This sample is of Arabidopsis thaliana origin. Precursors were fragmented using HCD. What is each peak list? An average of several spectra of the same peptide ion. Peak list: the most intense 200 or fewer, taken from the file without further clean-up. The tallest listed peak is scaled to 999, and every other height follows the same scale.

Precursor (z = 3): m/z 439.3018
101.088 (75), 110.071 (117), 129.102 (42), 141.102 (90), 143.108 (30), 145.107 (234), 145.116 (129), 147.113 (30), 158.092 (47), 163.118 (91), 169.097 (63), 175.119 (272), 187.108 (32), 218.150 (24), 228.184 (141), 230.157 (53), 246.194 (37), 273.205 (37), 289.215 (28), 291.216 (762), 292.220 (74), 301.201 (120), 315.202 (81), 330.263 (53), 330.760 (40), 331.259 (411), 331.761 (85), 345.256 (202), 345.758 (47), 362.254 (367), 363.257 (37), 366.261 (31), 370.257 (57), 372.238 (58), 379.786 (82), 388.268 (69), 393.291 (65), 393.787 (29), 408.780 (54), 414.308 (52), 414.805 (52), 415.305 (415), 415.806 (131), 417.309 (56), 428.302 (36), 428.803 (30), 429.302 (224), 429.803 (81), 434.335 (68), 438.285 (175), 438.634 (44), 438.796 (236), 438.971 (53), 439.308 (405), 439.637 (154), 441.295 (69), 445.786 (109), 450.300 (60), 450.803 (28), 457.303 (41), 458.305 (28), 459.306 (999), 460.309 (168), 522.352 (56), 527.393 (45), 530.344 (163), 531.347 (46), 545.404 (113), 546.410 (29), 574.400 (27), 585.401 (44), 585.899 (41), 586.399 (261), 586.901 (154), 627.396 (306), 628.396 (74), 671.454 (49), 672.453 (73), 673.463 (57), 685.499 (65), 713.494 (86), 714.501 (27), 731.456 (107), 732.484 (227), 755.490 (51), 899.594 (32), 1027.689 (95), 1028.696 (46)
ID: [iTRAQ4plex]-K[iTRAQ4plex]K[iTRAQ4plex]PAPAK[iTRAQ4plex] (almost certain)
Modifications: an iTRAQ 4-plex tag on the N-terminus, an iTRAQ 4-plex tag on K1, an iTRAQ 4-plex tag on K2 and an iTRAQ 4-plex tag on K7 | Molecular formula: C50[13C]12H110N14[15N]4O12 | Backbone bonds with an ion: 6 of 6 | From protein: Chlorophyll a-b binding protein CP26, chloroplastic (LHCB5, Q9XF89) | Location: 42-48 | Order not shown by the fragments: none
Ions assigned:
| m/z | ion |
|---|---|
| 141.10 | internal PA-CO |
| 145.11 | intact tag |
| 169.10 | internal PA |
| 230.16 | y3²⁺ |
| 273.21 | y1-H2O |
| 291.22 | y1 |
| 292.22 | y1+i |
| 345.26 | b2²⁺ |
| 345.76 | b2²⁺+i |
| 362.25 | y2 |
| 363.26 | y2+i |
| 370.26 | internal K[iTRAQ4plex]P |
| 393.79 | b3²⁺ |
| 417.31 | b1 |
| 429.30 | b4²⁺ |
| 429.80 | b4²⁺+i |
| 439.31 | prec³⁺ |
| 439.64 | prec³⁺+i |
| 441.30 | y3-H2O |
| 450.30 | y6²⁺ |
| 450.80 | y6²⁺+i |
| 459.31 | y3 |
| 460.31 | y3+i |
| 530.34 | y4 |
| 531.35 | y4+i |
| 627.40 | y5 |
| 628.40 | y5+i |
| 899.59 | y6 |